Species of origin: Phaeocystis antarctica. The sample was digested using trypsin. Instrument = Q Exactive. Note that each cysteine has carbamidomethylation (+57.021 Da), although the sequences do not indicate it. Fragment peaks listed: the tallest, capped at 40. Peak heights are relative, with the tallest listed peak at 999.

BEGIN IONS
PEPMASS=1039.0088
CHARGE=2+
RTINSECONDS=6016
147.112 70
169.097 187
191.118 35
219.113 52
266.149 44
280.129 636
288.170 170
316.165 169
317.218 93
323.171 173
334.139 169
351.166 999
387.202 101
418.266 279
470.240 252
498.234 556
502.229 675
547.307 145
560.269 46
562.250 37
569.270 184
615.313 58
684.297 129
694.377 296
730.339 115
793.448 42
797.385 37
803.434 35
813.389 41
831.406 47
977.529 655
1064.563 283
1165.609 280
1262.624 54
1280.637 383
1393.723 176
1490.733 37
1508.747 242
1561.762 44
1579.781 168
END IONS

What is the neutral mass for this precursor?
M = (m/z − 1.00728) × 2 = 2076.003 Da.

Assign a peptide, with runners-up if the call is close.
- (pyro)-QAPAFADLDTSPSVFETGIK 99%

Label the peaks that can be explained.
- 147.11: y1
- 317.22: y3
- 418.27: y4
- 547.31: y5
- 694.38: y6
- 793.45: y7
- 977.53: y9
- 1064.56: y10
- 1165.61: y11
- 1280.64: y12
- 1393.72: y13
- 1508.75: y14
- 1579.78: y15
- 280.13: b3
- 351.17: b4
- 498.23: b5
- 569.27: b6
- 684.30: b7
- 797.39: b8
- 1262.62: y12-H2O
- 1490.73: y14-H2O
- 1561.76: y15-H2O
- 334.14: b4-NH3
- 323.17: a4
- 470.24: a5
- 169.10: int AP
- 191.12: int AF-CO
- 219.11: int AF
- 316.17: int PAF
- 387.20: int APAF
- 502.23: int PAFAD
- 560.27: int PSVFE
- 615.31: int PAFADL

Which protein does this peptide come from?
ATP synthase subunit beta (atpB, G9FI98), residues 119 to 138.

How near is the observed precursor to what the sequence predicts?
Referenced to the computed m/z of 1039.0099, the error is -1.0 ppm.